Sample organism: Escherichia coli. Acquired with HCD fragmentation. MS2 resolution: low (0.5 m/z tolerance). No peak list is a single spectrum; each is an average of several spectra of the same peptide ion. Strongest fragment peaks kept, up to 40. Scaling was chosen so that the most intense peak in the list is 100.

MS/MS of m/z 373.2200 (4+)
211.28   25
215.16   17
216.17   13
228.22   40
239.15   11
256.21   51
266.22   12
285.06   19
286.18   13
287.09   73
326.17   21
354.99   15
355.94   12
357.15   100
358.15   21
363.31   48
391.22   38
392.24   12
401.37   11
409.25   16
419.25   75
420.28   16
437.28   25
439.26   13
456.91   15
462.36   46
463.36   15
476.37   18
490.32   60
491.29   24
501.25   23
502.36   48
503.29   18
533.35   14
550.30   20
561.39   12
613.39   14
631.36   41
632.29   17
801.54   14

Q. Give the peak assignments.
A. {"y(2)": 266.22, "y(3)": 363.31, "y(4)": 476.37, "y(7)": 801.54, "y(7)^2+": 401.37, "b(2)": 256.21, "b(3)": 419.25, "b(4)": 490.32, "b(5)": 561.39, "b(8)^2+": 439.26, "b(11)^3+": 409.25, "a(2)": 228.22, "a(3)": 391.22, "a(4)": 462.36, "a(5)": 533.35, "b(2)-NH3 or y(6)^3+": 239.15, "b(3) 13C": 420.28, "b(4) 13C": 491.29}

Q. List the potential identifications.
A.
1. RVYAAQSTHLPL[Label:13C(6)]K, almost certain